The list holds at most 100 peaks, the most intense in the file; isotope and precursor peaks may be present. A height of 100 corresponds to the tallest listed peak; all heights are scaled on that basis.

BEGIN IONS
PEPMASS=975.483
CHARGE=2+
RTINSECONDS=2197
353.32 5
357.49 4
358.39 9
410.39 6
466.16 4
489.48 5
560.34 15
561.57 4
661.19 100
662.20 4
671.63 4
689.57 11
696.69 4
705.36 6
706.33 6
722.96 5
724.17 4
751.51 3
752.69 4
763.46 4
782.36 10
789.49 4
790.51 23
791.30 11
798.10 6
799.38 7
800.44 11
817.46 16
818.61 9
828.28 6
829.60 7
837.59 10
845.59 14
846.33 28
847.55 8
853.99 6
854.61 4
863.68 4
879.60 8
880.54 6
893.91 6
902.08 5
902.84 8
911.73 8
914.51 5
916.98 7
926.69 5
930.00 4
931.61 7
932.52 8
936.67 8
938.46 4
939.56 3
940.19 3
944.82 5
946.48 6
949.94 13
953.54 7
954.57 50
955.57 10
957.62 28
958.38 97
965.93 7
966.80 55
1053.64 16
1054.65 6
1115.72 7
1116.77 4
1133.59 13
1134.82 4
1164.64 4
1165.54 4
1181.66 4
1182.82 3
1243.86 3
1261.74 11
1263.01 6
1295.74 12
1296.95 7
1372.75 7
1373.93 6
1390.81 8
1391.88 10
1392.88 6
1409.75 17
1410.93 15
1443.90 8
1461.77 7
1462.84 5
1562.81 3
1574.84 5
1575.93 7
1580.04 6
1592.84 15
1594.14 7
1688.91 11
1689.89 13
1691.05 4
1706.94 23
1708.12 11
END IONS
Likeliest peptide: ELQGLNNQVHQEAMNPK
Chance of being right: 0.99
Share of listed intensity explained: 45%; Observed mass: 1948.951 Da
What each peak is:
precursor-H2O++ 966.80
y(8)+ 954.57
y(14)++ 790.51
b(15)+ 1706.94
y(12)+ 1409.75
y(7)+ 817.46
y(9)+ 1053.64
y(5)+ 560.34
b(14)+ 1592.84
y(12)+ M+1 1410.93
b(15)-NH3+ or y(15)-H2O+ 1689.89
b(10)+ 1133.59
y(11)+ 1295.74
b(15)-H2O+ 1688.91
y(7)-NH3+ 800.44
b(11)+ 1261.74
b(15)+ M+1 1708.12
y(6)+ 689.57
y(8)+ M+1 955.57
y(3)+ 358.39
y(7)+ M+1 818.61
b(13)-H2O+ 1443.90
b(12)+ 1390.81
b(8)-H2O+ 879.60
b(14)-NH3+ 1575.93
b(13)+ 1461.77
b(10)-H2O+ 1115.72
b(12)-H2O+ 1372.75
b(12)-H2O+ M+1 1373.93
y(9)+ M+1 1054.65
b(4)-H2O+ 410.39
y(4)+ 489.48
b(14)-H2O+ 1574.84
b(13)+ M+1 1462.84
b(3)-H2O+ 353.32
y(10)+ 1181.66
y(10)-NH3+ 1164.64
y(10)+ M+1 1182.82
b(7)-H2O+ 751.51
y(14)-NH3+ 1562.81

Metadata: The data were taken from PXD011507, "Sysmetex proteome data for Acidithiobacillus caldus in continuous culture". The sample analysed here came from Acidithiobacillus caldus. Experimental condition: strain: DSM 8584; genome: GCF_000175575.2; setting: axenic continuous culture, 38 °C; medium: Mackintosh basal salt medium with 5 mM potassium tetrathionate, pH 2.0. For digestion, trypsin was used. These are CID spectra acquired on LTQ Orbitrap Elite. Fragments were measured at unit resolution, so match them within 0.5 m/z.